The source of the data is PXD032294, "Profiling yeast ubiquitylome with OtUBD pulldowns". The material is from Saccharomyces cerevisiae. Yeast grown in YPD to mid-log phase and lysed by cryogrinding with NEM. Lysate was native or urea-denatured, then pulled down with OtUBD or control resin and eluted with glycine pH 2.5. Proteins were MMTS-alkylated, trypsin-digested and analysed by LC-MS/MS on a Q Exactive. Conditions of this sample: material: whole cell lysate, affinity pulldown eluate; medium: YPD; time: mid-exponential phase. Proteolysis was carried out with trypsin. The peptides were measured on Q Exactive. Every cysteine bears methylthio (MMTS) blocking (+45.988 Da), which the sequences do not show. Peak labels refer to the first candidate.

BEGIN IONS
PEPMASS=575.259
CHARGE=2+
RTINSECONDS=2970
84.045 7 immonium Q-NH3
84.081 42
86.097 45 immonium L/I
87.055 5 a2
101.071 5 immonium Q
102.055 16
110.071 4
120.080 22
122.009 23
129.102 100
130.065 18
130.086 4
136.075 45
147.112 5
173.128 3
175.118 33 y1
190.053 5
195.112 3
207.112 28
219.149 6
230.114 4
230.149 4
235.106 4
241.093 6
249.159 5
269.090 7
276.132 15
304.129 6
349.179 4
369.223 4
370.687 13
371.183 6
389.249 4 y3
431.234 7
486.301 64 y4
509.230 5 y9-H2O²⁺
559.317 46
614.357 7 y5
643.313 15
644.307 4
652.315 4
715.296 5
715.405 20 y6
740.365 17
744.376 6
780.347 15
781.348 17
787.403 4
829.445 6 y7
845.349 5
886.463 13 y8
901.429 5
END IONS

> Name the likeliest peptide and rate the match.
GGCGNTQPTIR (very high)

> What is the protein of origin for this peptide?
DNA-directed RNA polymerase II subunit RPB1 (RPO21, P04050), residues 165 to 175.

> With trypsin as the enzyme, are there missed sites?
None were missed.

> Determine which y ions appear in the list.
y1, y3, y4, y5, y6, y7 and y8.